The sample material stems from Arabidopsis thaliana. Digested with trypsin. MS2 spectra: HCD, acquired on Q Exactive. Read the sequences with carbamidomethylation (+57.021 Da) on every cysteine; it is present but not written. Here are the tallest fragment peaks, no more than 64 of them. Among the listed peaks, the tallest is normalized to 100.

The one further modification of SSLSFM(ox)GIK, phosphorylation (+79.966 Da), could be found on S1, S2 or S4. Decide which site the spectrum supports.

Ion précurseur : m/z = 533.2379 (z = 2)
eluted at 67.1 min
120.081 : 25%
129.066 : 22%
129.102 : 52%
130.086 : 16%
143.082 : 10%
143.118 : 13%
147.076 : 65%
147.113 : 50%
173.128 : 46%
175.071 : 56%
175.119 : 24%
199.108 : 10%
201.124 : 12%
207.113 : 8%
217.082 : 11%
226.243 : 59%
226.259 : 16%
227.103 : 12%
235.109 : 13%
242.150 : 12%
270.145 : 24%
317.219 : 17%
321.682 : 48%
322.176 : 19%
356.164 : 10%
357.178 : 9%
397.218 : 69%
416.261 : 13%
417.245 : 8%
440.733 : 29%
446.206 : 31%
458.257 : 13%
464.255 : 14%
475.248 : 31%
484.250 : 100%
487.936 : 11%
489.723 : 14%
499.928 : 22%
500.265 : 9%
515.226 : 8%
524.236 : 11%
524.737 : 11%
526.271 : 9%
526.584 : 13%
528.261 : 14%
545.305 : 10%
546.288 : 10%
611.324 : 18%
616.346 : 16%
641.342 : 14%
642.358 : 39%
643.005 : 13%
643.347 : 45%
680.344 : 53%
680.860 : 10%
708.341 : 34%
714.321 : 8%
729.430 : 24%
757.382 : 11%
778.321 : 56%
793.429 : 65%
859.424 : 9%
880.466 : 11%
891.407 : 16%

Modification at S4 explains b2+ at 175.071, y7++ at 446.206 and y6+ at 778.321; modification at S2 does not. Evidence: b2+ at 175.071, y7++ at 446.206 and y6+ at 778.321. Fits S4. Does not fit S1. S4 bears the modification, and the peptide is SSLS(ph)FM(ox)GIK.

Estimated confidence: secure
Peaks accounted for:
p-H3PO4++	484.250
y7-H3PO4++	397.218
a2+	147.076
y7-H3PO4+	793.429
b2+	175.071
y6+	778.321
y6-H3PO4+	680.344
y1-H2O+	129.102
y1+	147.113
int SL-CO	173.128
y7++	446.206
y8-H3PO4++	440.733
immonium F	120.081
b3-H2O+	270.145
y5+	611.324
y3+	317.219
y1-NH3+	130.086
y7+	891.407
y8++	489.723
y4+	464.255
int SL	201.124
p-H2O++ isotope	524.737
y8-H3PO4+	880.466
p-H2O++	524.236
b4-H3PO4+	357.178
y6-CH4SO+	714.321